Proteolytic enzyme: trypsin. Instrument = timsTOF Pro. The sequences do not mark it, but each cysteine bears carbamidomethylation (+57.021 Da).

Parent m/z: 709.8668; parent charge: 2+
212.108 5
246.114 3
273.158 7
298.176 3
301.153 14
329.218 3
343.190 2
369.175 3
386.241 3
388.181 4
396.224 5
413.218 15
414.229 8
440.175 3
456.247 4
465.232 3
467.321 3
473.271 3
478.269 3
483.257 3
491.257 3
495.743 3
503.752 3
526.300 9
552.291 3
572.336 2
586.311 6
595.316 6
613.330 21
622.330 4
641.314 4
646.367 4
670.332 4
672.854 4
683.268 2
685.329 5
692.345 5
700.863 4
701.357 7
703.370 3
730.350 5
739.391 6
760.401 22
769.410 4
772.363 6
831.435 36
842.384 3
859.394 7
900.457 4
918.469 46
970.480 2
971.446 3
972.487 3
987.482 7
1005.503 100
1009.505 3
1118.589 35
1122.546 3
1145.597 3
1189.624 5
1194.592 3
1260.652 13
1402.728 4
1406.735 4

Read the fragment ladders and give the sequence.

For the precursor at m/z 709.8668 in charge state 2+, the neutral mass is 1417.719 Da.

With water plus a proton (19.018) as the starting point, the y ladder from the C-terminus reads:
y? 413.218: +394.200 = an open gap
y? 526.300: +113.082 = L/I
y? 613.330: +87.030 = S
y? 760.401: +147.071 = F
y? 831.435: +71.034 = A
y? 918.469: +87.034 = S
y? 1005.503: +87.034 = S
y? 1118.589: +113.086 = L/I
y? 1189.624: +71.035 = A
y? 1260.652: +71.028 = A
Last y ion to MH+: 158.07 = maybe A + S, or G + T; order not shown

Reading, N- to C-terminus: <gap 158.07>AALSSAFSL<gap 394.200> (unresolved stretches are given as masses). Any L could be I.

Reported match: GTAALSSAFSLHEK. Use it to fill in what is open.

158.07 Da is GT, whose residues add up to 158.069.
394.200 Da is HEK, whose residues add up to 394.196.
Its calculated mass is 1417.720 Da, and the precursor gives 1417.719.

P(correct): 0.99
Interpreted peaks:
273.16 a4
301.15 b4
396.22 b5-H2O
413.22 y3
483.26 b6-H2O
526.30 y4
586.31 y11-H2O 2+
595.32 y11 2+
613.33 y5
700.86 precursor-H2O 2+
701.36 precursor-NH3 2+
760.40 y6
831.44 y7
900.46 y8-H2O
918.47 y8
987.48 y9-H2O
1005.50 y9
1118.59 y10
1189.62 y11
1260.65 y12